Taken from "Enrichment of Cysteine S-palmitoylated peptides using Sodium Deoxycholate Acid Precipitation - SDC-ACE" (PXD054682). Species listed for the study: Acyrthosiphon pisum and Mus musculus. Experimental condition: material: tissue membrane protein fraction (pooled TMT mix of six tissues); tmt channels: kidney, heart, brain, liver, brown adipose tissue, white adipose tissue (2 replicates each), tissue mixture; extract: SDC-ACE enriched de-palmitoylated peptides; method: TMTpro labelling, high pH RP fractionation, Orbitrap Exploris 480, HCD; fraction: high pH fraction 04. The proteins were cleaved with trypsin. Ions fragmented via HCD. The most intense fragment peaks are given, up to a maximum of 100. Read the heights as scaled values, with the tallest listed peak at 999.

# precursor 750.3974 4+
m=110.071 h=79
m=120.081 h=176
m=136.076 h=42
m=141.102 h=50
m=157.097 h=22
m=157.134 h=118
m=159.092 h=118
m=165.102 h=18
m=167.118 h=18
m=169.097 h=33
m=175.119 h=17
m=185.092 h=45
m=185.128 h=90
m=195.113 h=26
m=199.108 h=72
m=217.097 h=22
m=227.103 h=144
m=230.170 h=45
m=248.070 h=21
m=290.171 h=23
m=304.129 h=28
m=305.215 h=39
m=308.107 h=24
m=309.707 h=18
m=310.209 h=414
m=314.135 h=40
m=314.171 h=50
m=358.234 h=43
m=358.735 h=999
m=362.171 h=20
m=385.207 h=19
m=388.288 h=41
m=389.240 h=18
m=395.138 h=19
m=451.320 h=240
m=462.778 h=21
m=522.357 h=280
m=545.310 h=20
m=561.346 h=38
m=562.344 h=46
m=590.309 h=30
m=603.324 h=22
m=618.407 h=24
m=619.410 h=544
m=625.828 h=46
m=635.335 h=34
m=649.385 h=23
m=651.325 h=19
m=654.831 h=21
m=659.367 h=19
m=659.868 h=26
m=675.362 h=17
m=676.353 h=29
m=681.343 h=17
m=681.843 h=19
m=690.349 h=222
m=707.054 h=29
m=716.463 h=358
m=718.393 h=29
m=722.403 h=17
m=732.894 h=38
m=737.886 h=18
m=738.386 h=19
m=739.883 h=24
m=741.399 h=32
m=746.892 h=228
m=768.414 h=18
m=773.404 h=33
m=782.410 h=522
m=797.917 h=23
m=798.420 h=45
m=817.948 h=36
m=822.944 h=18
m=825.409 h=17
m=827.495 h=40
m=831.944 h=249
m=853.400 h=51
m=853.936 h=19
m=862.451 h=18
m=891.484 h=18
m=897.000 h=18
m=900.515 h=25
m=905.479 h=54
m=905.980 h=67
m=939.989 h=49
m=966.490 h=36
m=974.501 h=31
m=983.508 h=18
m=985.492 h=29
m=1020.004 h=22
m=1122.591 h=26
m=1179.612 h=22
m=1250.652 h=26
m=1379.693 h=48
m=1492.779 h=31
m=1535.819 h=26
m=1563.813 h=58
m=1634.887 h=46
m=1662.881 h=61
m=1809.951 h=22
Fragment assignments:
110.071,imm H
120.081,imm F
141.102,int. PA-CO
157.097,int. SP-CO
157.134,a(2)
167.118,b(2)-H2O
169.097,int. PA
185.092,int. SP
185.128,b(2)
195.113,int. PP
199.108,int. PE-CO
227.103,int. PE
248.070,int. C(cam)S
305.215,whole tag
308.107,int. FC(cam)
310.209,y(3)++
314.135,int. SPE
314.171,b(3)
358.735,y(4)++
385.207,b(4)
395.138,int. FC(cam)S
451.320,y(1)
462.778,y(6)-H2O++
522.357,y(2)
619.410,y(3)
625.828,b(11)++
681.343,b(12)-H2O++
681.843,b(12)-NH3++
690.349,b(12)++
716.463,y(4)
737.886,b(13)-H2O++
738.386,b(13)-H2O++ 13C
746.892,b(13)++
773.404,b(14)-H2O++
782.410,b(14)++
822.944,b(15)-H2O++
825.409,a(8)
827.495,y(5)-H2O
831.944,b(15)++
853.400,b(8)
905.479,b(16)++
905.980,b(16)++ 13C
966.490,b(9)
985.492,b(17)++
1020.004,b(18)-H2O++
1122.591,b(10)
1250.652,b(11)
1379.693,b(12)
1492.779,b(13)
1535.819,a(14)
1563.813,b(14)
1634.887,a(15)
1662.881,b(15)
1809.951,b(16)
What it could be:
1. ALEATTEHIRQELAVFC(cam)SPEPPAK(tmtpro): 0.99
Mods: carbamidomethylation on C17 and a TMTpro tag on K24; Molecular formula: C126[13C]7H213N33[15N]2O41S; Error: +1.7 ppm; Explained intensity: 82%; Backbone bonds with an ion: 17 of 23; Source protein: Talin-1 (Tln1, P26039); Residues: 2145-2168; Precursor neutral mass: 2997.560 Da